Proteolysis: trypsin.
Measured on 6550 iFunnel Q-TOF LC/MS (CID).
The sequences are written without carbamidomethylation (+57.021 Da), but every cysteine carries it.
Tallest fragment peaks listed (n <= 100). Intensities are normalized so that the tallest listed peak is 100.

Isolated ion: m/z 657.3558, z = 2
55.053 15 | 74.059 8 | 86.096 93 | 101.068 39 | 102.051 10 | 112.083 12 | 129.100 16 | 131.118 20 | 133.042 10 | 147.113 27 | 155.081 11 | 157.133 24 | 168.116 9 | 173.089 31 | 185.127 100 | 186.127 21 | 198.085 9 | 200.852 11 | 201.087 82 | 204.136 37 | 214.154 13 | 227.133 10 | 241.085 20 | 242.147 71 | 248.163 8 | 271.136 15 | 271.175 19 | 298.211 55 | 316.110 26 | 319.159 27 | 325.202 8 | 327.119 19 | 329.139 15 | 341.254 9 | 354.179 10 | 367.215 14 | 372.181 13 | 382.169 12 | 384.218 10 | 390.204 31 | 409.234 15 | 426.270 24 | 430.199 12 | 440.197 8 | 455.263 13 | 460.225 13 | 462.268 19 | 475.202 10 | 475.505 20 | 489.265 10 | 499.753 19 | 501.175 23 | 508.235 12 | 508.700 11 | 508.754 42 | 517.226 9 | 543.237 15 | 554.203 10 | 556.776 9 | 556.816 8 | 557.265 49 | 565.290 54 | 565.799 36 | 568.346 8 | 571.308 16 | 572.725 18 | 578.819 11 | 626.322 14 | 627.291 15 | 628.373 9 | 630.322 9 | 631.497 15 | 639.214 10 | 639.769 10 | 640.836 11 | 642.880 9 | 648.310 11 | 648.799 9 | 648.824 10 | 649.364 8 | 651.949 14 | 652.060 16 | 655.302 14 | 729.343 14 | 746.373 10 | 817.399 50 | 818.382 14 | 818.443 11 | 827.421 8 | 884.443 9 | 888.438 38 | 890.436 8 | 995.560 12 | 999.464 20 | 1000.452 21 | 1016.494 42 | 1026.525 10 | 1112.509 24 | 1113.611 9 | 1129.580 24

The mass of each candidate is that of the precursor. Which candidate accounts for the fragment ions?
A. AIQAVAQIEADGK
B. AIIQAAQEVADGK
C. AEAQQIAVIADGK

B: AIIQAAQEVADGK.

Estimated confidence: 0.99
Annotation: {"immonium L/I": 86.096, "y1-H2O": 129.100, "y1": 147.113, "a2": 157.133, "b2": 185.127, "y2": 204.136, "b3": 298.211, "y3": 319.159, "y4-H2O": 372.181, "y4": 390.204, "b4": 426.270, "y5": 489.265, "y10-H2O++": 499.753, "y10++": 508.754, "y11-NH3++": 556.776, "y11++": 565.290, "b6": 568.346, "y7-NH3": 729.343, "y7": 746.373, "y8": 817.399, "y9": 888.438, "b10": 995.560, "y10-NH3": 999.464, "y10": 1016.494, "y11": 1129.580}